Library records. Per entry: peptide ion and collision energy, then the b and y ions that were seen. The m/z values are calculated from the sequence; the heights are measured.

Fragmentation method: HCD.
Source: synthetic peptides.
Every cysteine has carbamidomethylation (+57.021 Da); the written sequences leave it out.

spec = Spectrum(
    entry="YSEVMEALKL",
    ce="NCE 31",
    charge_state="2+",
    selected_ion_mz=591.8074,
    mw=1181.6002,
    ms2=[(132.1019, 11.0, "y(1)"), (251.1026, 44.0, "b(2)"), (260.1969, 70.0, "y(2)"), (373.2809, 14.0, "y(3)"), (380.1452, 31.0, "b(3)"), (444.3181, 28.0, "y(4)"), (573.3607, 23.0, "y(5)"), (704.4011, 67.0, "y(6)"), (803.4695, 69.0, "y(7)"), (932.5121, 82.0, "y(8)"), (1019.5442, 100.0, "y(9)")]
)

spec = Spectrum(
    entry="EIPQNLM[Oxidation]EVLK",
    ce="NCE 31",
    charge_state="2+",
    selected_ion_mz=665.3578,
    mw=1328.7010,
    ms2=[(147.1128, 9.0, "y(1)"), (243.1339, 3.0, "b(2)"), (260.1969, 5.0, "y(2)"), (359.2653, 2.0, "y(3)"), (488.3079, 2.0, "y(4)"), (495.7681, 2.0, "y(8)²⁺"), (544.2944, 100.0, "y(9)²⁺"), (635.3433, 3.0, "y(5)"), (748.4274, 3.0, "y(6)"), (862.4703, 18.0, "y(7)"), (990.5289, 7.0, "y(8)"), (1087.5817, 17.0, "y(9)")]
)

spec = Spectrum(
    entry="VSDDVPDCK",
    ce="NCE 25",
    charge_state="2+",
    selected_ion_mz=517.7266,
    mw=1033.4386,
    ms2=[(147.1128, 2.0, "y(1)"), (187.1077, 37.0, "b(2)"), (302.1347, 6.0, "b(3)"), (307.1435, 18.0, "y(2)"), (417.1616, 32.0, "b(4)"), (422.1704, 3.0, "y(3)"), (468.1924, 5.0, "y(8)²⁺"), (516.2300, 22.0, "b(5)"), (519.2231, 100.0, "y(4)"), (618.2916, 16.0, "y(5)"), (728.3098, 1.0, "b(7)"), (733.3185, 14.0, "y(6)"), (848.3455, 56.0, "y(7)"), (935.3775, 52.0, "y(8)")]
)

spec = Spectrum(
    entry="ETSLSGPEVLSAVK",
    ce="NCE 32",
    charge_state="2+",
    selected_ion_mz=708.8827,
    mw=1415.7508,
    ms2=[(147.1128, 11.0, "y(1)"), (231.0975, 11.0, "b(2)"), (246.1812, 11.0, "y(2)"), (317.2183, 7.0, "y(3)"), (318.1296, 15.0, "b(3)"), (404.2504, 24.0, "y(4)"), (421.7527, 14.0, "y(8)²⁺"), (431.2137, 2.0, "b(4)"), (450.2635, 4.0, "y(9)²⁺"), (493.7795, 2.0, "y(10)²⁺"), (517.3344, 22.0, "y(5)"), (518.2457, 2.0, "b(5)"), (550.3215, 1.0, "y(11)²⁺"), (616.4028, 12.0, "y(6)"), (745.4454, 3.0, "y(7)"), (842.4982, 39.0, "y(8)"), (899.5197, 75.0, "y(9)"), (986.5517, 100.0, "y(10)"), (1099.6357, 12.0, "y(11)"), (1186.6677, 20.0, "y(12)")]
)